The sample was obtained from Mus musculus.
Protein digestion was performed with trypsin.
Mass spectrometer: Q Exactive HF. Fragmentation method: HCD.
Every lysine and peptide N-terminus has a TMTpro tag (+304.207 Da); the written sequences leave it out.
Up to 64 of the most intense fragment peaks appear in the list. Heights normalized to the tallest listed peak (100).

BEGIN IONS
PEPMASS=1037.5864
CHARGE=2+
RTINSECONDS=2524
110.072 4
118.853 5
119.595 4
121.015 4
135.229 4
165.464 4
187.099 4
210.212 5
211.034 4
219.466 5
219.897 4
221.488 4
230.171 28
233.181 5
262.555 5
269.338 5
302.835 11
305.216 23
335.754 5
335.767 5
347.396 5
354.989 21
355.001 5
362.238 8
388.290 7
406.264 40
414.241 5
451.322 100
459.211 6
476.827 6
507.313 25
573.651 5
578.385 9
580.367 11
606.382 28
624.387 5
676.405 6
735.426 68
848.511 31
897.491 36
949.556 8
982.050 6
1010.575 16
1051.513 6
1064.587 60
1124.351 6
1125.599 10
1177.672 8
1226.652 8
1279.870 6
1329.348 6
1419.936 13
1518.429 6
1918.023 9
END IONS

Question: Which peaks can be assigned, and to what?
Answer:
451.32	y1 +K
580.37	y2 +E
897.49	y5 +STE
1010.58	y6 +I
1125.60	y7 +D
1226.65	y8 +T
406.26	b1 +T
507.31	b2 +T
606.38	b3 +V
735.43	b4 +E
848.51	b5 +I
949.56	b6 +T
1064.59	b7 +D
1177.67	b8 +I
578.39	a3
459.21	internal-EITD
305.22	whole tag

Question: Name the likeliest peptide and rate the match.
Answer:
1) TTVEITDISTEEK (prob. 99%)

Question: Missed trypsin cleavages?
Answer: It has none.

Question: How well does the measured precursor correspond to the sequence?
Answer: Calculated m/z 1037.5742 implies an error of +11.8 ppm.

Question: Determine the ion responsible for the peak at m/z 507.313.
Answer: The peak at m/z 507.313 belongs to b2, i.e. the first 2 residues (TT), charge 1+.

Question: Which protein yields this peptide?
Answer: Interferon-induced very large GTPase 1 (Gvin1, Q80SU7), residues 761 to 773.